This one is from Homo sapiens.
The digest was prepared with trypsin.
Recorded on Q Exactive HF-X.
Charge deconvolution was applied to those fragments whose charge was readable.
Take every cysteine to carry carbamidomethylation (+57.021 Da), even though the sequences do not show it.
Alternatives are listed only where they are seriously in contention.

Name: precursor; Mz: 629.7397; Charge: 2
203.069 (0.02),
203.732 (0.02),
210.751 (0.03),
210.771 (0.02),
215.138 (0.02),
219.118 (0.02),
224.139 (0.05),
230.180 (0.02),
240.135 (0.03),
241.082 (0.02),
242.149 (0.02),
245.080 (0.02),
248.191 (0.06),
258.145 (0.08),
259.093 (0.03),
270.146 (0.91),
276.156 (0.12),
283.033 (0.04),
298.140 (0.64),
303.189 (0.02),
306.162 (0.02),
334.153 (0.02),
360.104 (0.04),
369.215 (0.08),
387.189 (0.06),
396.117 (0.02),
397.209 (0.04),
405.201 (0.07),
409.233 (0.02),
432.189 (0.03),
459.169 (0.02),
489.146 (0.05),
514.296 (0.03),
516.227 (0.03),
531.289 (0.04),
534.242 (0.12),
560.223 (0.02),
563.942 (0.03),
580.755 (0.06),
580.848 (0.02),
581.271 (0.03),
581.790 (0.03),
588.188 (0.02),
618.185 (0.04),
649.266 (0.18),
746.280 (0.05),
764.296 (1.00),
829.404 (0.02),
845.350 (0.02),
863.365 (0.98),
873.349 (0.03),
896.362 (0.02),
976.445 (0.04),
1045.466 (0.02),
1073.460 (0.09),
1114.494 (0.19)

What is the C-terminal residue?
Residue: lysine (K).

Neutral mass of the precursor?
With 1.00728 as the proton mass, (m/z − 1.00728) × 2 = 1257.465 Da.

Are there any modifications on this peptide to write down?
Yes, it carries phosphorylation on S2.

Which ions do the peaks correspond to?
y2 = 276.16, y3 = 405.20, y4 = 534.24, y5 = 649.27, y6 = 764.30, y7 = 863.37, y7^2+ = 432.19, y8 = 976.45, b2 = 283.03, b3 = 396.12, y2-H2O = 258.15, y3-H2O = 387.19, y4-H2O = 516.23, y6-H2O = 746.28, y7-H2O = 845.35, y9-H3PO4 = 1045.47, b3-H3PO4 = 298.14, b4-H3PO4 = 397.21, parent-H3PO4^2+ = 580.76, int EE-H2O = 241.08, int DE = 245.08, int EE = 259.09, int DDE = 360.10, int DDEE = 489.15

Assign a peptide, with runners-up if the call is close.
DS[Phospho]LVDDEEEK, probability 99%

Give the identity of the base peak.
The signal at m/z 764.296 corresponds to y6, namely the last 6 residues (DDEEEK), charge 1+.

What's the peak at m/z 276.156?
Peak at m/z 276.156, assigned y2: the last 2 residues (EK), charge 1+.